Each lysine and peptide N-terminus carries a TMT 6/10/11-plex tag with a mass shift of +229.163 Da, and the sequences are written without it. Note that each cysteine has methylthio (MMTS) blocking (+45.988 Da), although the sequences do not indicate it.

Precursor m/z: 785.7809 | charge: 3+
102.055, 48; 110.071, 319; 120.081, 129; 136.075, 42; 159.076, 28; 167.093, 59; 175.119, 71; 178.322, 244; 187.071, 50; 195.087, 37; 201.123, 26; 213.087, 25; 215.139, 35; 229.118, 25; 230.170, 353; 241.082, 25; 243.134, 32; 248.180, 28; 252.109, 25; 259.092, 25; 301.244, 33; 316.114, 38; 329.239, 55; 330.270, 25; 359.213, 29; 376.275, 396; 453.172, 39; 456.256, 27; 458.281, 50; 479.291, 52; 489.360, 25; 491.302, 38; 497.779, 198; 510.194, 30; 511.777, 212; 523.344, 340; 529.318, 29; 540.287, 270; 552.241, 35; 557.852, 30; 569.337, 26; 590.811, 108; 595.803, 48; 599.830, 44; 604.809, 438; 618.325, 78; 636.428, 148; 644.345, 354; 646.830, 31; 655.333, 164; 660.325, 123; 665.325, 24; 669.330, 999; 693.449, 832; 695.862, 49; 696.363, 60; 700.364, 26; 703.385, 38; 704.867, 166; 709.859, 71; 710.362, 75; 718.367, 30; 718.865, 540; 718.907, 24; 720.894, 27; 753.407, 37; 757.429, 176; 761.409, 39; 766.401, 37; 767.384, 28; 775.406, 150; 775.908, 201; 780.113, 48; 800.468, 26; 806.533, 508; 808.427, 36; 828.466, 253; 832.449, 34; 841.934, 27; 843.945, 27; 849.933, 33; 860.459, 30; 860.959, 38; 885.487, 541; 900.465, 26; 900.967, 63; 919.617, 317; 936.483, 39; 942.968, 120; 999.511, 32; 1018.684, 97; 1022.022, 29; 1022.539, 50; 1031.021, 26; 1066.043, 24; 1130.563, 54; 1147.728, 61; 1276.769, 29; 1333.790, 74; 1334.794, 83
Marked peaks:
| m/z | ion |
|---|---|
| 376.275 | y(1) |
| 523.344 | y(2) |
| 636.428 | y(3) |
| 693.449 | y(4) |
| 806.533 | y(5) |
| 919.617 | y(6) |
| 1018.684 | y(7) |
| 1147.728 | y(8) |
| 1276.769 | y(9) |
| 1333.790 | y(10) |
| 329.239 | b(1) |
| 458.281 | b(2) |
| 529.318 | b(3) |
| 644.345 | b(4) |
| 757.429 | b(5) |
| 828.466 | b(6) |
| 885.487 | b(7) |
| 1022.539 | b(8) |
| 511.777 | b(8)^2+ |
| 540.287 | b(9)^2+ |
| 604.809 | b(10)^2+ |
| 669.330 | b(11)^2+ |
| 718.865 | b(12)^2+ |
| 775.406 | b(13)^2+ |
| 860.459 | b(15)^2+ |
| 595.803 | b(10)-H2O^2+ |
| 660.325 | b(11)-H2O^2+ |
| 709.859 | b(12)-H2O^2+ |
| 766.401 | b(13)-H2O^2+ |
| 301.244 | a(1) |
| 800.468 | a(6) |
| 780.113 | prec-NH3^3+ |
| 159.076 | internal-AD-CO |
| 167.093 | internal-GH-CO |
| 187.071 | internal-AD |
| 195.087 | internal-GH |
| 201.123 | internal-DL-CO |
| 229.118 | internal-DL |
| 241.082 | internal-Q[Deamidated]E-H2O |
| 252.109 | internal-GHG |
| 259.092 | internal-Q[Deamidated]E |
| 316.114 | internal-EAD |
| 453.172 | internal-HGQ[Deamidated]E |
| 102.055 | imm(E) |
| 110.071 | imm(H) |
| 120.081 | imm(F) |
| 230.170 | intact tag |
| 710.362 | b(12)-H2O^2+ M+1 |
| 775.908 | b(13)^2+ M+1 |
| 860.959 | b(15)^2+ M+1 |
| 1334.794 | y(10) M+1 |
Rank 1: VEADLAGHGQ[Deamidated]EVLIGLFK - near certain, 99%
PTMs: deamidation on Q10
Error: -1.8 ppm
Intensity explained: 78%
Cleavages seen: 17 of 17
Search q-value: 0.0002
Source protein: Myoglobin (Mb, P04247)
Protein's organism: Mus musculus
Observed mass: 2354.321 Da
Order taken from the database: none

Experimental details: Origin (species): Mus musculus. The protein sample was treated with trypsin for digestion. For these measurements the instrument was Orbitrap Fusion Lumos.